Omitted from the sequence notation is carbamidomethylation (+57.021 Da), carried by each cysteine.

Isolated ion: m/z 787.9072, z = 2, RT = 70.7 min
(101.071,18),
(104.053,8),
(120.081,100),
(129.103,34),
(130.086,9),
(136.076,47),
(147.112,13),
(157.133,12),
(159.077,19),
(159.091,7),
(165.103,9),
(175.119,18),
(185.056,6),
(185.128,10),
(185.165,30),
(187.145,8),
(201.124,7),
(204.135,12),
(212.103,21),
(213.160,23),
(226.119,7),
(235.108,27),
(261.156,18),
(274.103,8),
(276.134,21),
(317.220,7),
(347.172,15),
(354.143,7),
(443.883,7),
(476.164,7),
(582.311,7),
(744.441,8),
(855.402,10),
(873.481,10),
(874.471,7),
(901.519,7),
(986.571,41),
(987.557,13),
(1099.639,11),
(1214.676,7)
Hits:
1) SADSDIIENALSLAR (99%)
Modifications: none
Mass error: +3.2 ppm
Matched intensity: 19%
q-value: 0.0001
Protein match: Alcohol dehydrogenase iron-type/glycerol dehydrogenase GldA domain-containing protein (HMPREF9195_00944, A0AA87NMD1)
Observed mass: 1573.800 Da
Explained peaks:
y9 986.571
b2 159.077
y1 175.119
y10 1099.639
y8 873.481
b3 274.103
y7 744.441
y11 1214.676
b5 476.164

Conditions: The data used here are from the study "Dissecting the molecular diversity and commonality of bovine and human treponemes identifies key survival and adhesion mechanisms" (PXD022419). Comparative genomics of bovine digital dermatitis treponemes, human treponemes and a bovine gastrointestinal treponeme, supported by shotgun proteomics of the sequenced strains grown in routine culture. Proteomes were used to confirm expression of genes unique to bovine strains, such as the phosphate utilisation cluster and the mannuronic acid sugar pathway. Sample conditions: material: cell pellet. The peptides come from proteins digested with trypsin. Spectra were acquired on Q Exactive.